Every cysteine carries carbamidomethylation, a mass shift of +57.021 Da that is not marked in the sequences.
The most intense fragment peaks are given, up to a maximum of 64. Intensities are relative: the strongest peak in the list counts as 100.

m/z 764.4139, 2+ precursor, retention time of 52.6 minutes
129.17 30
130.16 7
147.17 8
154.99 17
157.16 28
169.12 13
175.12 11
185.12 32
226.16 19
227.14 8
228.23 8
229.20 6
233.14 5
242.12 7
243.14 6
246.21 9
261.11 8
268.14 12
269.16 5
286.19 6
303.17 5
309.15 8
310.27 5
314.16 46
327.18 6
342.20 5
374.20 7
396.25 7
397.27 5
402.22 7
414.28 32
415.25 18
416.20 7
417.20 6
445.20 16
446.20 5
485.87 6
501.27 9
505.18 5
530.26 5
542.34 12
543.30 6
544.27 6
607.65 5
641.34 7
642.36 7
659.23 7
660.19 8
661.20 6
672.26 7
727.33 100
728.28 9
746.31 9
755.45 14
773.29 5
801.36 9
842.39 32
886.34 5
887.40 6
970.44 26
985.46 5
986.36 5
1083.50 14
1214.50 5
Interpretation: AIEMLKDPEVVQR (confident)
Mods: none; Precursor error: +0.4 ppm; Explained intensity: 52%; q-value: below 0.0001; Order not fixed by the main ion series: A1-I2, P8-E9
Peak labels:
157.16: a2 or y1-H2O
175.12: y1
185.12: b2
303.17: y2
314.16: b3
402.22: y3
445.20: b4
446.20: b4 M+1
485.87: y8++
501.27: y4
530.26: a5
542.34: y9++
672.26: y11++
727.33: y6
728.28: y6 M+1
755.45: parent-H2O++
801.36: b7
842.39: y7
970.44: y8
1083.50: y9
1214.50: y10

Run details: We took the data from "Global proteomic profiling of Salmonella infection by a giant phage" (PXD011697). The specimen is from Salmonella phage SPN3US. Conditions of this sample: material: cells; medium: M9CA medium with glucose. Enzymatic digestion was performed using trypsin. Note that the instrument was Orbitrap Fusion Lumos. MS2 resolution: low (0.5 m/z tolerance).